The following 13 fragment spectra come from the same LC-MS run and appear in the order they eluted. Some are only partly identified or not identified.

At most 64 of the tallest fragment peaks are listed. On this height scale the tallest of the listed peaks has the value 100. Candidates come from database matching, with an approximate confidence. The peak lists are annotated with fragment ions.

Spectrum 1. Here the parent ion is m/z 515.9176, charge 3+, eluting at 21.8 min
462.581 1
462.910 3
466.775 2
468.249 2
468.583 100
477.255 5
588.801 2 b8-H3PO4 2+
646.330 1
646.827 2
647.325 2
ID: [TMT6plex]-YTS[Phospho]RTNNQPR (0.30) or [TMT6plex]-YTSRT[Phospho]NNQPR (0.15) or [TMT6plex]-YT[Phospho]SRTNNQPR (0.10) or something unlisted (0.45)

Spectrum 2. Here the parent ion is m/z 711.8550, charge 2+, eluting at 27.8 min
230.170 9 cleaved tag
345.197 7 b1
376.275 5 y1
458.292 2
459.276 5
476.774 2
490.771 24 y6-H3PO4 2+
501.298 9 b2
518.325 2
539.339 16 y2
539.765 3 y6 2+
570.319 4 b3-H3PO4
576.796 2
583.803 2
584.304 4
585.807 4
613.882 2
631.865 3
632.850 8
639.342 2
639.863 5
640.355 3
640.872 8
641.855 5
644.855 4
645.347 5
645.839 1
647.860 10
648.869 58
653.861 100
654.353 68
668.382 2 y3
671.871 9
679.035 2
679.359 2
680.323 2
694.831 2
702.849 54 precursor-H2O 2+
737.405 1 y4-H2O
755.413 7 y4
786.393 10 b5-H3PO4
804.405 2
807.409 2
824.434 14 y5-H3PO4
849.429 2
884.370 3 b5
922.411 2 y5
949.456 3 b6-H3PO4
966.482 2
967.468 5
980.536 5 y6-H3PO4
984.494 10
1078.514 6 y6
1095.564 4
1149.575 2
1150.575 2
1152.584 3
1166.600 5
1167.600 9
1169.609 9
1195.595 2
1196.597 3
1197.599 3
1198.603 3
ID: [TMT6plex]-DRS[Phospho]SEYK[TMT6plex] (0.98)

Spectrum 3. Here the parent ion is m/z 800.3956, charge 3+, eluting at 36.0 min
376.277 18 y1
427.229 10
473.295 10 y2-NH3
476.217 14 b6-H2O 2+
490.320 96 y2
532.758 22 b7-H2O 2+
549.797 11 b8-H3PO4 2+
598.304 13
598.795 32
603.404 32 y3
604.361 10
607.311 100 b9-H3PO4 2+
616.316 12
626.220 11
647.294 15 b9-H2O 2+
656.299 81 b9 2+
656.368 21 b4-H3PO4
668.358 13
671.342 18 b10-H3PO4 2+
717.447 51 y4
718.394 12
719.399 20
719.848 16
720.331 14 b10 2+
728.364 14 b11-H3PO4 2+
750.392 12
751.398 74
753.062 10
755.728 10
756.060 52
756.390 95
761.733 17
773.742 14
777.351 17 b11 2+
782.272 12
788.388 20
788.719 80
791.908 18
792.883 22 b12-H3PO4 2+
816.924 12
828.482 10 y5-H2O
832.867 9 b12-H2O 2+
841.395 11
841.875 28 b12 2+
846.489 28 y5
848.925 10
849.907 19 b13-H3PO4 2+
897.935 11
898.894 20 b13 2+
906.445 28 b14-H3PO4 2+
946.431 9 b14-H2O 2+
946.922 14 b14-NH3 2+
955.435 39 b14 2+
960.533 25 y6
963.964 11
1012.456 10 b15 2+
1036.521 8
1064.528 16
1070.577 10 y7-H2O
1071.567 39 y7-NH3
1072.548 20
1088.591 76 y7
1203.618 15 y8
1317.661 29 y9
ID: [TMT6plex]-RS[Phospho]NSNTINDQNENINK[TMT6plex] (0.60) or [TMT6plex]-RSNSNT[Phospho]INDQNENINK[TMT6plex] (0.20) or [TMT6plex]-RSNS[Phospho]NTINDQNENINK[TMT6plex] (0.15)

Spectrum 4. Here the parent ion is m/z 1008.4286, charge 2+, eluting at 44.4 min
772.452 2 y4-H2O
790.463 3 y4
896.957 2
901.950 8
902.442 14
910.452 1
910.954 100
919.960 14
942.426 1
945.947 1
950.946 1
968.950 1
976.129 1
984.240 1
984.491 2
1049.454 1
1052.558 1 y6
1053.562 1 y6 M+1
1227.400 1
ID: [TMT6plex]-GNNS[Phospho]S[Phospho]DFDEREK[TMT6plex] (0.60) or something unlisted (0.40)

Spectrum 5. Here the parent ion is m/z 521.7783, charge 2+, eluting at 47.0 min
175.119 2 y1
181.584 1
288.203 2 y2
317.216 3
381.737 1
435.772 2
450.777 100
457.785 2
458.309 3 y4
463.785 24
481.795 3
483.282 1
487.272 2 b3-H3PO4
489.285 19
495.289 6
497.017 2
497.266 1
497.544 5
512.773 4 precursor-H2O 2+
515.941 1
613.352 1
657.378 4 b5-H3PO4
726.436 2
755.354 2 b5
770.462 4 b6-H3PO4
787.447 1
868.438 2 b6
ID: [TMT6plex]-S[Phospho]TSGIIR (0.50) or [TMT6plex]-STS[Phospho]GIIR (0.30) or [TMT6plex]-ST[Phospho]SGIIR (0.10)

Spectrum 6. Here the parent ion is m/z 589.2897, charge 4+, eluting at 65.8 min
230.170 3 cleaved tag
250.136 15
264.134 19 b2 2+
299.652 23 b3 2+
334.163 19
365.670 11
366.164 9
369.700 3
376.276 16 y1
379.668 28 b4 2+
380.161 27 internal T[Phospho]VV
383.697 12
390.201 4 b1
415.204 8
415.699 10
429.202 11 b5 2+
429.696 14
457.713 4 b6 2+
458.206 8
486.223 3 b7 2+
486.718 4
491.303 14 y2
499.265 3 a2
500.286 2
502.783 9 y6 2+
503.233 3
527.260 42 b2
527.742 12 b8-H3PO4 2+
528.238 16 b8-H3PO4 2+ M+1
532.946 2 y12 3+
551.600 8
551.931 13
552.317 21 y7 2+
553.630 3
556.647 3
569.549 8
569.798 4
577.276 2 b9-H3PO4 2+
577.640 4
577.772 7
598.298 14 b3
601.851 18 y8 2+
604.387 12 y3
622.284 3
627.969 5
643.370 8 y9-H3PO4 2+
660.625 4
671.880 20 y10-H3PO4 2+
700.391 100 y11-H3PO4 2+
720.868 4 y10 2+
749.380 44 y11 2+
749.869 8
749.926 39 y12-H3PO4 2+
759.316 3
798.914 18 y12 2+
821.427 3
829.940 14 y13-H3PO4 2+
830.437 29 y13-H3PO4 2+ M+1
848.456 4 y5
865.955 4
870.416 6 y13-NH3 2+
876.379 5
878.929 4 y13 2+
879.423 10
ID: [TMT6plex]-C[Carbamidomethyl]HAC[Carbamidomethyl]VGGT[Phospho]VVREDIDK[TMT6plex] (0.99)

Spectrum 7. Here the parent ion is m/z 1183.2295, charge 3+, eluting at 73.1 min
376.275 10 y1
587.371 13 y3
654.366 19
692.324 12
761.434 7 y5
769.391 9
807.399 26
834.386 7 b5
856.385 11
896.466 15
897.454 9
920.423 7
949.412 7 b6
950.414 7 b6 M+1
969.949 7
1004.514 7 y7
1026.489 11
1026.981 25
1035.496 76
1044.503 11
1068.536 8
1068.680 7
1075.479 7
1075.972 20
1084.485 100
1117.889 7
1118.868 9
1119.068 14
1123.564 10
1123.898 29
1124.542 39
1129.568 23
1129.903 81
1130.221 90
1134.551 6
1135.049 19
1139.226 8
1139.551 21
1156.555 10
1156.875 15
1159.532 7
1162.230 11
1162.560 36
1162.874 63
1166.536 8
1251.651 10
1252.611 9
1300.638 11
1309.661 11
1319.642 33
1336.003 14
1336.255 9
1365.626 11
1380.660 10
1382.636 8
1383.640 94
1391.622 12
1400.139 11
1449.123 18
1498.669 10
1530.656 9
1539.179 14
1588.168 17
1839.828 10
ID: [TMT6plex]-NVEM[Oxidation]DDK[TMT6plex]EELITNEQS[Phospho]NNESSPNK[TMT6plex] (0.65) or [TMT6plex]-NVEM[Oxidation]DDK[TMT6plex]EELIT[Phospho]NEQSNNESSPNK[TMT6plex] (0.15) or [TMT6plex]-NVEM[Oxidation]DDK[TMT6plex]EELITNEQSNNESS[Phospho]PNK[TMT6plex] (0.05)

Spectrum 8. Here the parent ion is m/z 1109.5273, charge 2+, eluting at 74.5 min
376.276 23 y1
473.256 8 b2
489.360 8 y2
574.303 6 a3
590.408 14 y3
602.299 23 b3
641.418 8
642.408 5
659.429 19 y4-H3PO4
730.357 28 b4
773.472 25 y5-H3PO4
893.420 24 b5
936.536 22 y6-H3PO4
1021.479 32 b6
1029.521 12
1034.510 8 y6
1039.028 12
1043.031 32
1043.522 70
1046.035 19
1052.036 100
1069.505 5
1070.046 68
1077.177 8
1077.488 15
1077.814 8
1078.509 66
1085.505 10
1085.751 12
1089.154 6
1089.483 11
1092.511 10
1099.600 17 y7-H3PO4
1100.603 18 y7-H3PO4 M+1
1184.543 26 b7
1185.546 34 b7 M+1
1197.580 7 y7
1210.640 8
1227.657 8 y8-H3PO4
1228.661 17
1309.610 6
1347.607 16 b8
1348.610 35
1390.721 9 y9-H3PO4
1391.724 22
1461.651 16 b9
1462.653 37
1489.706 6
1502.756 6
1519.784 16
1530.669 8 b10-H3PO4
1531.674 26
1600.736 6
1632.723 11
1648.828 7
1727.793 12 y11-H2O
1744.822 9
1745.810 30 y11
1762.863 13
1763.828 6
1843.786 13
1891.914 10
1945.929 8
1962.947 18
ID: [TMT6plex]-ENEQYQYYNS[Phospho]TIK[TMT6plex] (0.98)

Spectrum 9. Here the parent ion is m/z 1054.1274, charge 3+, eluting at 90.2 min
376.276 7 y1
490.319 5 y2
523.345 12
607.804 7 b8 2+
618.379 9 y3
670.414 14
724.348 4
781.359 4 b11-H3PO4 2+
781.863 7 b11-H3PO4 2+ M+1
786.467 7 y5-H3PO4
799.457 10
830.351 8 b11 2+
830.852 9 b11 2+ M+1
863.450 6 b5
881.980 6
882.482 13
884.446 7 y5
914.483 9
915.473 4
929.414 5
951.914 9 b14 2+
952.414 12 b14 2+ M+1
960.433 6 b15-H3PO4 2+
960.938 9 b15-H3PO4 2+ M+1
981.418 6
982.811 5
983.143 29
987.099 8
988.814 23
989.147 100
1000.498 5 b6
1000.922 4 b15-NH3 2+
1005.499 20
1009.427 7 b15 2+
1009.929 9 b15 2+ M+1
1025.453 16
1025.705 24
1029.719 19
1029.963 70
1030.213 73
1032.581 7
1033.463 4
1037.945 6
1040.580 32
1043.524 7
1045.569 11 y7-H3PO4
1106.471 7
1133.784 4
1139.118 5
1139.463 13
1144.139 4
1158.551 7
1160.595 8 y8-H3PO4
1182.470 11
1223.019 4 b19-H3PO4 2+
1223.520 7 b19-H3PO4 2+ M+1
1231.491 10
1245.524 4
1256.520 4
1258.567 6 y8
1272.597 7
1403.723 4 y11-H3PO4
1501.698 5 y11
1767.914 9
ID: [TMT6plex]-LYNNEHVDS[Phospho]YDSGVDC[Carbamidomethyl]VS[Phospho]VQNK[TMT6plex] (0.90)

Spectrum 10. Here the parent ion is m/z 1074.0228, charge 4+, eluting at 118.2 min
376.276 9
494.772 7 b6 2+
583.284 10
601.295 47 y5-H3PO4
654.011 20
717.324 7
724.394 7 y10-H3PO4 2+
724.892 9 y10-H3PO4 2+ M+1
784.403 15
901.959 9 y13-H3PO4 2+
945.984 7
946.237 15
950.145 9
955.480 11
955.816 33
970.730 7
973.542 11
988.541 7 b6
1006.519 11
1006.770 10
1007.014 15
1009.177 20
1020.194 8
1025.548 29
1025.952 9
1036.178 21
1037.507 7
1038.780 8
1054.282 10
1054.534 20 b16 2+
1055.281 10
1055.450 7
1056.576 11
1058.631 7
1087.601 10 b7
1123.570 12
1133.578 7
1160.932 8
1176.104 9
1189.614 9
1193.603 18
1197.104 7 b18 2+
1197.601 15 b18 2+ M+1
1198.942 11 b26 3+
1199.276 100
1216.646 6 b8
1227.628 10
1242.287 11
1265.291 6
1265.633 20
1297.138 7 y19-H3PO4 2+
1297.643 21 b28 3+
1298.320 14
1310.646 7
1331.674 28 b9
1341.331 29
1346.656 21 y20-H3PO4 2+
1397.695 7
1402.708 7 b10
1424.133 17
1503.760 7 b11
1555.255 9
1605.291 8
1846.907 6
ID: [Acetyl]-MLETNK[TMT6plex]VEDATVNEYVERPEEFNK[TMT6plex]LDES[Phospho]VER (0.90)

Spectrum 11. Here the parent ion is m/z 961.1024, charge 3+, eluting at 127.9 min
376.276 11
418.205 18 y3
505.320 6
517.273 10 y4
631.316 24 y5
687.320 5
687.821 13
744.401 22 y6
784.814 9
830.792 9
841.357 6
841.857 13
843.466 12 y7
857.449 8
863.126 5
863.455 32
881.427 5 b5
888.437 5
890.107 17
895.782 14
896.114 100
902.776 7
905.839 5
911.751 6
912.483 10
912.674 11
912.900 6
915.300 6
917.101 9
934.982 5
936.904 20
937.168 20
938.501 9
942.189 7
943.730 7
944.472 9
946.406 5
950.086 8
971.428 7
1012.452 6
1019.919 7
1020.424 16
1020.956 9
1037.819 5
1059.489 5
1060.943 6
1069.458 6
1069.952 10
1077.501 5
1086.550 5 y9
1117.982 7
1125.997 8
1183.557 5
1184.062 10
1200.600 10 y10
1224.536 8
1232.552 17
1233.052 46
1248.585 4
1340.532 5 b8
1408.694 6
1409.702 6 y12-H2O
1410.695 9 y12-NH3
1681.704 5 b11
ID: [TMT6plex]-ELYDMSY[Phospho]ENNLNNEVLNVENR (0.70) or [TMT6plex]-ELY[Phospho]DMSYENNLNNEVLNVENR (0.10) or [TMT6plex]-ELYDMS[Phospho]YENNLNNEVLNVENR (0.05)

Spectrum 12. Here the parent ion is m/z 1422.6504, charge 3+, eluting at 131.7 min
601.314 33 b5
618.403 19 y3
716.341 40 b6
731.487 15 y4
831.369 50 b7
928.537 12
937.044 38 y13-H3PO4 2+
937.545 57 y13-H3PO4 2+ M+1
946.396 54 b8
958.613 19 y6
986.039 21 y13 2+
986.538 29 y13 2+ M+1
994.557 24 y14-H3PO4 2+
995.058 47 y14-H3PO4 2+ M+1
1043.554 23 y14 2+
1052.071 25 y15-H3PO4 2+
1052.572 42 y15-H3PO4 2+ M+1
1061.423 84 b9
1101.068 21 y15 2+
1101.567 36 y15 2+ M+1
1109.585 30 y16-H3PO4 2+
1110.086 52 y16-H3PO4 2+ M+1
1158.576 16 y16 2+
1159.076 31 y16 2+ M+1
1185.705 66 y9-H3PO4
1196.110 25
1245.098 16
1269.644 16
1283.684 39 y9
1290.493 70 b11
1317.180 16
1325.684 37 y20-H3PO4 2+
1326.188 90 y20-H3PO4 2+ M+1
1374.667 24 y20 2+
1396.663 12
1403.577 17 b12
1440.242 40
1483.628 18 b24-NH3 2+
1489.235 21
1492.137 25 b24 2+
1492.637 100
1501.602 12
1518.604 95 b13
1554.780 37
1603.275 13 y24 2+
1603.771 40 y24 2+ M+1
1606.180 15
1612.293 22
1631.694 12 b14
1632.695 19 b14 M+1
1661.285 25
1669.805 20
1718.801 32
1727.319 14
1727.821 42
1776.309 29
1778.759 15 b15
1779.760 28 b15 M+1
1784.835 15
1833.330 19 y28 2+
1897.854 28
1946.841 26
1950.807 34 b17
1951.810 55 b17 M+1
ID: [TMT6plex]-AAGGDDDDDNDIDLFGDDDDNTK[TMT6plex]DSAS[Phospho]NLLLEK[TMT6plex] (0.90) or [TMT6plex]-AAGGDDDDDNDIDLFGDDDDNTK[TMT6plex]DS[Phospho]ASNLLLEK[TMT6plex] (0.10)

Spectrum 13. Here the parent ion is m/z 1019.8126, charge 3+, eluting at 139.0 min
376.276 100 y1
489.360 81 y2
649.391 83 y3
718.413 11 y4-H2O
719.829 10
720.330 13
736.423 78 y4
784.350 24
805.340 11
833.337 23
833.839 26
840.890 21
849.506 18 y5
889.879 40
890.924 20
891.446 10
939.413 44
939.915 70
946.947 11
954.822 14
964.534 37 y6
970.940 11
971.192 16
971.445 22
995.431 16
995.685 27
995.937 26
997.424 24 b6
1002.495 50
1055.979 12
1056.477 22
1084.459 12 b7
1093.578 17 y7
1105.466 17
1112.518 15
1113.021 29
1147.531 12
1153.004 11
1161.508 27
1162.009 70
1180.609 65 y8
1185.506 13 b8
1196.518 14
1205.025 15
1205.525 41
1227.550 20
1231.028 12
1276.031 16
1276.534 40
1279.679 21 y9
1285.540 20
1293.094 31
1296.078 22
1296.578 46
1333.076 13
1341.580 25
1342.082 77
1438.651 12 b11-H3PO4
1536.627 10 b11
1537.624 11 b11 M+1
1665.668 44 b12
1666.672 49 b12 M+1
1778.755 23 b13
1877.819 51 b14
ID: [TMT6plex]-SYC[Carbamidomethyl]NDQSTGT[Phospho]LEIVSEDLSC[Carbamidomethyl]LK[TMT6plex] (0.90) or [TMT6plex]-SYC[Carbamidomethyl]NDQST[Phospho]GTLEIVSEDLSC[Carbamidomethyl]LK[TMT6plex] (0.05)

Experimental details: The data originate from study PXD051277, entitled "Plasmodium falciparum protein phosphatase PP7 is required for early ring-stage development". The sample was obtained from Plasmodium falciparum 3D7. Sample details: strain: 3D7 DiCre PP7-HA:loxP; material: schizonts (saponin-lysed parasite pellet); medium: RPMI 1640 with Albumax II in human erythrocytes; extract: SMOAC phosphopeptide enrichment, basic reversed-phase fractionation; tmt channels: vehicle (DMSO) vs rapamycin-induced PP7 disruption, 5 each; fraction: fraction 4. The enzyme used for digestion was trypsin. Spectra were recorded on Orbitrap Eclipse using CID fragmentation.